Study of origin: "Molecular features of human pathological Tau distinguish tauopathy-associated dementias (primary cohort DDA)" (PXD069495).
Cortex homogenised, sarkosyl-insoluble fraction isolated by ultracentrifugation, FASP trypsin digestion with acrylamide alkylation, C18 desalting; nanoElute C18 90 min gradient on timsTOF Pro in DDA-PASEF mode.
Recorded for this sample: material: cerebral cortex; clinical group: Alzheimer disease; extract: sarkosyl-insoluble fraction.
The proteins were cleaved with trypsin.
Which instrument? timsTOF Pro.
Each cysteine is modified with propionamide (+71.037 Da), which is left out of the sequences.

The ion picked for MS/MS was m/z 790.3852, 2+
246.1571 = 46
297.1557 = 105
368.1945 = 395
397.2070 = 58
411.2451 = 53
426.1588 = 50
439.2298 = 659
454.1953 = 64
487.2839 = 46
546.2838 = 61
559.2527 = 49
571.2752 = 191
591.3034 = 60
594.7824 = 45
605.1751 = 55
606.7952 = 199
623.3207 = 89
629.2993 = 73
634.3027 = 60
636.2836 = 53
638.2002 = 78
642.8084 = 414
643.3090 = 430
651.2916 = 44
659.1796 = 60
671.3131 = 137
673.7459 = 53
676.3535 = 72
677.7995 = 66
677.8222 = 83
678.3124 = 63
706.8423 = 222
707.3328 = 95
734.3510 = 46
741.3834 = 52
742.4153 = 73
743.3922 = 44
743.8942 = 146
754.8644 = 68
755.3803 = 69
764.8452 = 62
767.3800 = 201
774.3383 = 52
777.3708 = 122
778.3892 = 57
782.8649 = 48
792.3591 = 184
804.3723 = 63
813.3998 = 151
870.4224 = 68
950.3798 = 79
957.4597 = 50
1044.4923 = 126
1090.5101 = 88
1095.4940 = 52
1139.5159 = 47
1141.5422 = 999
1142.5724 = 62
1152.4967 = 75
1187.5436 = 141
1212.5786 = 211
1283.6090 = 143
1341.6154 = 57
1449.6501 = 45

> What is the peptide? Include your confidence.
APGAAAPSSGPGPCAAAR
Match confidence: very high

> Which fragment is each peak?
1141.5422,y12
439.2298,b6
368.1945,b5
1212.5786,y13
767.3800,b10
606.7952,y13++
571.2752,y12++
813.3998,y8
1283.6090,y14
1044.4923,y11
297.1557,b4
623.3207,b8
677.8222,y15++
870.4224,y9
754.8644,y17++
957.4597,y10
246.1571,y2

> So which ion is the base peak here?
That's y12 at m/z 1141.5422, in other words the last 12 residues (PSSGPGPCAAAR), charge 1+.

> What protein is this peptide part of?
Phosphatidylinositol 3,4,5-trisphosphate-dependent Rac exchanger 1 protein (PREX1, Q8TCU6), residues 24 to 41.

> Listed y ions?
y2, y8, y9, y10, y11, y12, y13, y14, y15 and y17.

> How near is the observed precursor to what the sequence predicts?
The error is -0.9 ppm, given a calculated m/z of 790.3859.